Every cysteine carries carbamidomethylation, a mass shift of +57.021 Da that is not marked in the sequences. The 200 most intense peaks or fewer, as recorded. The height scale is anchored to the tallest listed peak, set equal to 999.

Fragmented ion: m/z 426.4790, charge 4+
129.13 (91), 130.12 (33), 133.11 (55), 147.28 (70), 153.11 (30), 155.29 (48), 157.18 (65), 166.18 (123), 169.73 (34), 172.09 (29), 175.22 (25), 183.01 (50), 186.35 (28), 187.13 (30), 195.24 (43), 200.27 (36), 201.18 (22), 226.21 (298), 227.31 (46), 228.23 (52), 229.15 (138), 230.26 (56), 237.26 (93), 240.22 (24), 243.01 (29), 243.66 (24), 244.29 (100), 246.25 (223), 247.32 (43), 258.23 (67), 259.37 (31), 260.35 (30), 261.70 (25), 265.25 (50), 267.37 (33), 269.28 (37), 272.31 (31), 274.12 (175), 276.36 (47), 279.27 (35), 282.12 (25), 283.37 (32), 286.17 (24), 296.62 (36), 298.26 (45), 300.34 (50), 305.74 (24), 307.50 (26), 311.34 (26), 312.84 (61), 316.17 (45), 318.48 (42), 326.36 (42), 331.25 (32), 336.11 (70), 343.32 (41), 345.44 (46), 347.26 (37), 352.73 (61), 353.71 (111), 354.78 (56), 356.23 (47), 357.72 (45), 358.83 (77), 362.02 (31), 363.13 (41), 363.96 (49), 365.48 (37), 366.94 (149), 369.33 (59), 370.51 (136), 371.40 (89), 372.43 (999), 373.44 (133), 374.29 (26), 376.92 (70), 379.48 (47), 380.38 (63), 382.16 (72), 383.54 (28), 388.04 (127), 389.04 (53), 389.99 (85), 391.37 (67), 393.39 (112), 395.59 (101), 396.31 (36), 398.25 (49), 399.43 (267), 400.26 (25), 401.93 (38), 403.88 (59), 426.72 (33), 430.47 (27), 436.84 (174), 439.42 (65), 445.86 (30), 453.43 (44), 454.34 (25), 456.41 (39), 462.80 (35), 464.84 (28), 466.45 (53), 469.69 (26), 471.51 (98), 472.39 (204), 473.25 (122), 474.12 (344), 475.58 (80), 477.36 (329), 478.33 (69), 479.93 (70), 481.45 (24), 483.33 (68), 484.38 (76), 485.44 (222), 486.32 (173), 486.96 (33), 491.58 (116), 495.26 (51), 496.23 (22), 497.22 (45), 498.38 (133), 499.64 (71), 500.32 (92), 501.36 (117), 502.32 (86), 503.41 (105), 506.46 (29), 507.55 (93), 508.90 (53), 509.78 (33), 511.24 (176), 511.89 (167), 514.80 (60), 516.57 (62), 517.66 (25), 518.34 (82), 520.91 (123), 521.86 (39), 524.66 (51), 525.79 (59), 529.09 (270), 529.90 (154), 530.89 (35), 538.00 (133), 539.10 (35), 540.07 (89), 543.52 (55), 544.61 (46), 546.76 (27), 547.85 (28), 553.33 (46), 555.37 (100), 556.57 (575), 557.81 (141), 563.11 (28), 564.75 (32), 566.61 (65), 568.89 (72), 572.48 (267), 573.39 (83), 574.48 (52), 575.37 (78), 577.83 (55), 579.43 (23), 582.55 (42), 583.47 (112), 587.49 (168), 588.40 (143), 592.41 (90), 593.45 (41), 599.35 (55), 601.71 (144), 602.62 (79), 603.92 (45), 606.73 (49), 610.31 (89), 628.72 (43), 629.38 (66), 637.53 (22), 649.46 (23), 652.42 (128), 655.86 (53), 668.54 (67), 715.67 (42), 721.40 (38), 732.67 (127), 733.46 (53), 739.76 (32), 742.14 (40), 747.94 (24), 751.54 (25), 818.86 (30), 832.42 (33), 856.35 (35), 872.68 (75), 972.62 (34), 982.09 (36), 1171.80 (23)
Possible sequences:
1. CLNIKQDVCSLPKK (confidence 0.99)
Modified residues: only the fixed ones
Matched intensity: 24%
Bond coverage: 10 of 13
Observed mass: 1701.887 Da
Peak assignments: 147.28 (y1), 246.25 (a2), 274.12 (b2), 366.94 (y6++), 372.43 (y3), 373.44 (y3 isotope), 436.84 (b7++), 474.12 (y8++), 477.36 (y12+++ or b8-H2O++), 485.44 (y4), 501.36 (b4), 538.00 (y9++), 555.37 (y5-NH3), 572.48 (y5), 573.39 (y5 isotope), 629.38 (b5), 732.67 (y6)

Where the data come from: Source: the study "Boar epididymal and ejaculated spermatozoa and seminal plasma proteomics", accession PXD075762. The biological material was derived from Sus scrofa domesticus. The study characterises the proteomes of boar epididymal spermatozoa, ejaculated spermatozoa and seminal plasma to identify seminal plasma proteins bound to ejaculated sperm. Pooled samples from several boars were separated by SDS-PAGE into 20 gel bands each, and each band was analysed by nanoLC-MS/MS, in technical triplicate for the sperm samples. Sample conditions: strain: Pietrain; material: epididymal spermatozoa; health: mature fertile; fraction: gel band 17; extract: SDS extraction, SDS-PAGE in-gel tryptic digest. Proteolysis was carried out with trypsin. Measured on LTQ Orbitrap Velos (CID). Expect fragment mass errors of up to 0.5 m/z.